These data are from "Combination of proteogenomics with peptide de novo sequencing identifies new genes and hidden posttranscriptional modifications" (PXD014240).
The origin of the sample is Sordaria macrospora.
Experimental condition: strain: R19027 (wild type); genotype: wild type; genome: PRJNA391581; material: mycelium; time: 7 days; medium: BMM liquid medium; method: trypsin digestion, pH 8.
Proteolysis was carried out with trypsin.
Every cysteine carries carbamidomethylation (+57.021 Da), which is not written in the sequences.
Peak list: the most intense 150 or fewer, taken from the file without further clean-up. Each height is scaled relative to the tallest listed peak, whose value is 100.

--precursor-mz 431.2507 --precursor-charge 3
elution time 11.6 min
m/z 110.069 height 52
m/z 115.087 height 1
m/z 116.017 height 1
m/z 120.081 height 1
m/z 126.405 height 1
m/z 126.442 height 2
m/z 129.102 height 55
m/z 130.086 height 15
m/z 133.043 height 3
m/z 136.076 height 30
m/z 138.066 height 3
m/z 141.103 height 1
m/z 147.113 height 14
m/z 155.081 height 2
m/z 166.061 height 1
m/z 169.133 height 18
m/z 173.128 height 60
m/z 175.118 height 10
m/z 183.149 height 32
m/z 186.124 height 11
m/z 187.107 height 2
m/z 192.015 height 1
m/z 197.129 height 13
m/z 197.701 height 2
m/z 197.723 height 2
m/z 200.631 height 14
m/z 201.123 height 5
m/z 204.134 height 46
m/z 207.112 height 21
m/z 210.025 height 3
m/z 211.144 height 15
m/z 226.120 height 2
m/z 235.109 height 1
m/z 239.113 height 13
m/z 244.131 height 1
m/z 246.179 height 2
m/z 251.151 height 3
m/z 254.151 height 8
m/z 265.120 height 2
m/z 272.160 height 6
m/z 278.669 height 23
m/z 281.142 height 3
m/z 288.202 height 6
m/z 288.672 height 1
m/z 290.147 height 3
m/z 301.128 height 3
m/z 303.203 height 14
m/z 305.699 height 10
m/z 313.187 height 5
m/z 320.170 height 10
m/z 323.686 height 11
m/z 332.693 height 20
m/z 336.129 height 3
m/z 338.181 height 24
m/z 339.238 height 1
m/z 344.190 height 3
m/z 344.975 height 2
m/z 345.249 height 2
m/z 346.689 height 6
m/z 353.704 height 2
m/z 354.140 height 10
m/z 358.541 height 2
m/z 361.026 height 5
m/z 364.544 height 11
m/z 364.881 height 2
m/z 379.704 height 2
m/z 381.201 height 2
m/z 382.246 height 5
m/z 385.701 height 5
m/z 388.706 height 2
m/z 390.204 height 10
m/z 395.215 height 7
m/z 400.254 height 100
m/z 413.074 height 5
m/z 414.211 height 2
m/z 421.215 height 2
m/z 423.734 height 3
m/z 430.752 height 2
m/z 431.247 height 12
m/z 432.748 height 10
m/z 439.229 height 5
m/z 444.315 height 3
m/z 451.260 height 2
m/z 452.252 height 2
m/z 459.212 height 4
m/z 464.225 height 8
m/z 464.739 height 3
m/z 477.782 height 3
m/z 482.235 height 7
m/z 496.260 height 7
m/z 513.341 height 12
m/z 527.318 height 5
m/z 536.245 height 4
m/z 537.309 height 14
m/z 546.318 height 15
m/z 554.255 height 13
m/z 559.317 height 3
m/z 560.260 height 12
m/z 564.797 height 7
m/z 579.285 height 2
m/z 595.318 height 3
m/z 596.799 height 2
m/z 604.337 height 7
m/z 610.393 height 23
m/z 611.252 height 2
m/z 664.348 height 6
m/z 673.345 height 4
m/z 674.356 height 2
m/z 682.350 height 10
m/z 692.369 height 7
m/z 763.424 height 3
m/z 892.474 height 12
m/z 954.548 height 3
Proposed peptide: SLHTDKPLPVGK [high]
PTMs: none
Calculated monoisotopic mass: 1290.7296 Da
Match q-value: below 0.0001
Source protein: Large ribosomal subunit protein uL15/eL18 domain-containing protein (SMACR_02075, A0A8S8ZQ26)
Neutral mass: 1290.730 Da
Order taken from the database: S1-L2
Interpreted peaks: 110.069 is imm. H, 129.102 is y1-H2O, 130.086 is y1-NH3, 147.113 is y1, 169.133 is int(PV-CO), 173.128 is a2, 183.149 is int(PL-CO), 186.124 is y2-H2O, 187.107 is y2-NH3, 197.129 is int(PV), 200.631 is y4++, 201.123 is b2, 204.134 is y2, 211.144 is int(PL), 239.113 is int(HT), 251.151 is int(LH), 254.151 is int(PVG), 303.203 is y3, 305.699 is y6++, 320.170 is b3-H2O, 336.129 is int(HTD-H2O), 338.181 is b3, 339.238 is int(KPL), 354.140 is int(HTD), 364.544 is y10+++, 364.881 is y10+++ isotope, 381.201 is b7-H2O++, 382.246 is y4-H2O, 390.204 is b7++, 400.254 is y4, 421.215 is b4-H2O, 431.247 is parent+++, 439.229 is b4, 477.782 is y9++, 482.235 is int(HTDK), 513.341 is y5, 536.245 is b5-H2O, 537.309 is y10-H2O++, 546.318 is y10++, 554.255 is b5, 610.393 is y6, 664.348 is b6-H2O, 682.350 is b6